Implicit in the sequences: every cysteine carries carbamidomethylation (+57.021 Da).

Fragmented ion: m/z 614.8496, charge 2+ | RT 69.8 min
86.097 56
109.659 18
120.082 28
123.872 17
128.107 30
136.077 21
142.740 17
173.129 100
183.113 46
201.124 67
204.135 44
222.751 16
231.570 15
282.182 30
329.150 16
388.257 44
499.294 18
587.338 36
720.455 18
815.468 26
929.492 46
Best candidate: VTVNDLAQALGK, probable, 90%
Modified residues: none
Elemental formula: C53H93N15O18
Precursor mass error: +1.9 ppm
Share of listed intensity explained: 61%
Bonds covered: 4 of 11
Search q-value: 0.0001
Protein: Ribonuclease R (rnr, A0A0H2ZNQ5)
Protein's organism: Streptococcus pneumoniae
Measured neutral mass: 1227.685 Da
What each peak is:
  86.097 imm(L/I)
  173.129 a2
  183.113 b2-H2O
  201.124 b2
  204.135 y2
  282.182 b3-H2O
  388.257 y4
  499.294 y5-NH3
  815.468 y8

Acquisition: The study's record names Streptococcus pneumoniae TIGR4 and Streptococcus pneumoniae D39. Experimental condition: strain: TIGR4; genotype: wild type; material: cell lysate; extract: size-exclusion fractions 4-5, >10 kDa, SDS-PAGE band. Enzyme: trypsin. The mass spectrometer used for acquisition was Q Exactive HF.